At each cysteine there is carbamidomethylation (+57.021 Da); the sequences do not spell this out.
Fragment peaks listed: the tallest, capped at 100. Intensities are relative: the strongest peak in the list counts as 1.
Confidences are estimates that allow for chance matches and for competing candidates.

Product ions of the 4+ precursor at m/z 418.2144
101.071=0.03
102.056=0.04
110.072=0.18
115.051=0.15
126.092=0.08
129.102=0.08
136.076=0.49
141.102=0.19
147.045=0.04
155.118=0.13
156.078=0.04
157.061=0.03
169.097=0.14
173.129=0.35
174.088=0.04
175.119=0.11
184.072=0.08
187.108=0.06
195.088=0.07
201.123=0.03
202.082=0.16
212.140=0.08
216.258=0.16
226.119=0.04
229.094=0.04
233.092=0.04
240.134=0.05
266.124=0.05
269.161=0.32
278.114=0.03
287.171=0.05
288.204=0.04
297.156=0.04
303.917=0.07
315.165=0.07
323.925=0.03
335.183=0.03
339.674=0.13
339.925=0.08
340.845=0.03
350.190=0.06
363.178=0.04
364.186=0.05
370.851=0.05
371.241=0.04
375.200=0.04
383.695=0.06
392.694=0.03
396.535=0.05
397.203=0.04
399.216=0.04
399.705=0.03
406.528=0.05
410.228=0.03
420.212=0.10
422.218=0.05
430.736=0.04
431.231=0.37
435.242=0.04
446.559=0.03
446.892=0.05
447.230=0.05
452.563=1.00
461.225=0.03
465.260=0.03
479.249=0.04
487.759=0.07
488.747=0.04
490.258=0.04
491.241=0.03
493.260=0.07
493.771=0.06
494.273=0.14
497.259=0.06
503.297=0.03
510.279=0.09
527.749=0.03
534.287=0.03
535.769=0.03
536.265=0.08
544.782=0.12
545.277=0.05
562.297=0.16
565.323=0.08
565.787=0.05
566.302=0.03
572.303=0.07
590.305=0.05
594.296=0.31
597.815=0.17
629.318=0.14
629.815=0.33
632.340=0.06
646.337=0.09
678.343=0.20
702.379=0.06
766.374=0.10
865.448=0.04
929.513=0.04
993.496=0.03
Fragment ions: y1 +R at 175.119; y2 +L at 288.204; y3 +M(ox) at 435.242; y4 +H at 572.303; y5 +G at 629.318; y6 +H at 766.374; y6^2 at 383.695; y7 +V at 865.448; y8 +Q at 993.496; y8^2 at 497.259; y9^2 +H at 565.787; y10^2 +G at 594.296; y10^3 at 396.535; y11^2 +A at 629.815; y11^3 at 420.212; y12^2 +P at 678.343; y12^3 at 452.563; y13^3 +L at 490.258; b2 +GG at 115.051; b3 +S at 202.082; b4 +L at 315.165; y3-64 at 371.241; y5-64 at 565.323; y6-64 at 702.379; y8-64 at 929.513; y8-64^2 at 465.260; y8-17^2 at 488.747; y10-64^2 at 562.297; y11-64^2 at 597.815; b3-18 at 184.072; b4-18 at 297.156; a3 at 174.088; a4 at 287.171; internal-PAG at 226.119; internal-AGH at 266.124; internal-PAGH at 363.178; internal-GHQV at 422.218; internal-PAGHQV at 590.305; immonium Q at 101.071; immonium H at 110.072
Peptide call: GGSLPAGHQVHGHM(ox)LR (99%)
Molecular formula: C70H112N26O20S; Calculated monoisotopic mass: 1668.8267 Da; Mass error: +1.1 ppm; Intensity explained: 47%; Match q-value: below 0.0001; Source protein: Basement membrane-specific heparan sulfate proteoglycan core protein (Hspg2, Q05793); Organism: Mus musculus; Measured neutral mass: 1668.828 Da

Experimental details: Taxon: Mus musculus. The sample: genotype: wild type; health: healthy. Proteolysis: trypsin. Spectra were recorded on Q Exactive HF-X using HCD fragmentation.